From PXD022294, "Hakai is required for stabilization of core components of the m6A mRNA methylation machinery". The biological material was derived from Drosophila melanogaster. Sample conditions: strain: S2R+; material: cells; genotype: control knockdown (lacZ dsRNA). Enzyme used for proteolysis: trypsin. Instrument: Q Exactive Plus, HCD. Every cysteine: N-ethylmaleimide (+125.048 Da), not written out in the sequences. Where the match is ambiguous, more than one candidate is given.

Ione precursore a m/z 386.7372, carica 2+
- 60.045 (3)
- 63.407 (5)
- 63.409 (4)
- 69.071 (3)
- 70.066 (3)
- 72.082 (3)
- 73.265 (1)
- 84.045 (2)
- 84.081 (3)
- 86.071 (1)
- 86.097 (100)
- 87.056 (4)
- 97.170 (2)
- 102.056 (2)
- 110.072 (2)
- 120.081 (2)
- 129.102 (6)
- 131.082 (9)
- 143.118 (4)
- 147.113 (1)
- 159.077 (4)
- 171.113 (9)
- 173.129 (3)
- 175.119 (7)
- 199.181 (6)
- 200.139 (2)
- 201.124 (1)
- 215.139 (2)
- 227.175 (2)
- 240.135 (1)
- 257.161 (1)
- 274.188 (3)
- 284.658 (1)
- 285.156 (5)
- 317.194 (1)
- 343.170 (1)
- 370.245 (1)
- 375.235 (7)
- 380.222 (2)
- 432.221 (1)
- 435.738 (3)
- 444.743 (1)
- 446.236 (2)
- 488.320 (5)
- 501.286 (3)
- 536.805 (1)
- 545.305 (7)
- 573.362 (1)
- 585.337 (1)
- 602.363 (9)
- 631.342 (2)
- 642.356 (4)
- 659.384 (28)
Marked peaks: 72.082 immonium V | 86.097 immonium L/I | 87.056 immonium N | 143.118 a2 | 171.113 b2 | 173.129 TV-CO internal | 175.119 y1 | 201.124 TV internal | 215.139 LT internal | 257.161 a3 | 274.188 y2 | 285.156 b3 | 375.235 y3 | 488.320 y4 | 585.337 y5-NH3 | 602.363 y5 | 642.356 y6-NH3 | 659.384 y6
Possible peptides:
1. IGNLTVR	0.99
Modified residues: none; Error: -0.6 ppm; Explained intensity: 68%; Protein match: Without children, isoform B (woc, A8JRE3); Position in protein: 1034-1040; Organism: Drosophila melanogaster; Neutral mass: 771.460 Da; Order not shown by the fragments: none